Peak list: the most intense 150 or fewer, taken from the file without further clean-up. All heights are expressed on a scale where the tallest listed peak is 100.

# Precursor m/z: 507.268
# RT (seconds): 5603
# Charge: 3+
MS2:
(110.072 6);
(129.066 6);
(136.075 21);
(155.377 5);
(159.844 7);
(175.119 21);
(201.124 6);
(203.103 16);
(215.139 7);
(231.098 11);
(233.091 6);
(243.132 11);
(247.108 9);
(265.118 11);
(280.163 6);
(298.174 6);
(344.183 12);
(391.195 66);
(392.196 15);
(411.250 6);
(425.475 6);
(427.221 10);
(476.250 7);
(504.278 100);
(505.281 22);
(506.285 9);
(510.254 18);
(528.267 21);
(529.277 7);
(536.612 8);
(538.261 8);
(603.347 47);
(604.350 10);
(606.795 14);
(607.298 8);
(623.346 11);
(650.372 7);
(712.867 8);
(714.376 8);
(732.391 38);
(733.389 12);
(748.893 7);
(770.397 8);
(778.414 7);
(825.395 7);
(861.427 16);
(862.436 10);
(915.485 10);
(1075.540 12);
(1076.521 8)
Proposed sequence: TELTTLEEVLSER
Assignment confidence: high, 99%
Modified residues: none; Calculated mass: 1518.7777 Da; Matched intensity: 66%; Bonds covered: 8 of 12; Measured neutral mass: 1518.782 Da; Stretches of unproven order: T1-E2, T4-L6, S11-E12
Assigned peaks: 504.278 y4; 391.195 y3; 603.347 y5; 732.391 y6; 505.281 y4 isotope; 175.119 y1; 528.267 b5-H2O; 203.103 a2; 861.427 y7; 392.196 y3 isotope; 344.183 b3; 733.389 y6 isotope; 231.098 b2; 427.221 b4-H2O; 862.436 y7 isotope; 604.350 y5 isotope; 506.285 y4 2nd isotope; 714.376 y6-H2O; 770.397 b7-H2O; 215.139 int LT; 529.277 y9-H2O 2+; 201.124 int LS

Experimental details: The sample was taken from Rattus norvegicus. Enzyme: trypsin. For these measurements the instrument was Orbitrap Exploris 480 and fragmentation was done by HCD.